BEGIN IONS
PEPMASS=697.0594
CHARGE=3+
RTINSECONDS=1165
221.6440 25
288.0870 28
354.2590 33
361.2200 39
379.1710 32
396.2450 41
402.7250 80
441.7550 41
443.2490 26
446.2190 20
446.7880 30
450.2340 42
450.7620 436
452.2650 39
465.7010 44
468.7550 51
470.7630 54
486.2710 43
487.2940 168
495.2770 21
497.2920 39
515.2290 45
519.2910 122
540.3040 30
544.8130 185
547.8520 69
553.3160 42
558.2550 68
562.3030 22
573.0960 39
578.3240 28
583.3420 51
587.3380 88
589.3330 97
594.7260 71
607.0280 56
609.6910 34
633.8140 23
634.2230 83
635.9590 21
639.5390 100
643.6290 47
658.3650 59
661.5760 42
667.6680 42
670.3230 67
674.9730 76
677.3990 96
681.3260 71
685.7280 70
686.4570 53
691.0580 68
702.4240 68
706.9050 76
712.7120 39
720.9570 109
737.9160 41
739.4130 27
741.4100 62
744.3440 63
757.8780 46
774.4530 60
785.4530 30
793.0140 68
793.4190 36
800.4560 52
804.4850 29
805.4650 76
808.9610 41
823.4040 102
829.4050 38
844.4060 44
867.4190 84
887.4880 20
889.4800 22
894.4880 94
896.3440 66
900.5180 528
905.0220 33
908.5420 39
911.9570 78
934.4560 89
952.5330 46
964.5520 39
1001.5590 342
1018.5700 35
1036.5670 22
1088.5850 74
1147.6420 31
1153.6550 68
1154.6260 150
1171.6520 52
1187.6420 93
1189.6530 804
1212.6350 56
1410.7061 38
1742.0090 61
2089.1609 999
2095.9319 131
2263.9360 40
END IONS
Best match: [Carbamidomethyl]-YTKKVPQVSTPTLVEVSR, probability 0.50 / YTK[Carbamidomethyl]KVPQVSTPTLVEVSR, probability 0.15
Precursor neutral mass: 2088.156 Da
Explained peaks for the first candidate:
prec 2089.1609
b10 1189.6530
y8 900.5180
y8^2 450.7620
b8 1001.5590
b9^2 544.8130
y5 589.3330
b5 677.3990
y11 1187.6420
y10 1088.5850
y6 702.4240
prec-18^3 691.0580
b6 774.4530
y12^2 658.3650
b14^2 800.4560
b10-18 1171.6520
b3 450.2340
y8-18^2 441.7550
y3 361.2200
PTLVE internal 540.3040
y7-18 785.4530
b4 578.3240
b7-17^2 443.2490

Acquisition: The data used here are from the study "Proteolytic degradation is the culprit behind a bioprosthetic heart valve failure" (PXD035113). The sample originates from Homo sapiens. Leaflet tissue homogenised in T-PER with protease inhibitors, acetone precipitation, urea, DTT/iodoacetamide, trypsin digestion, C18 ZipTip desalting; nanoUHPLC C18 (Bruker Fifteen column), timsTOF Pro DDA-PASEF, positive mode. Digest: trypsin.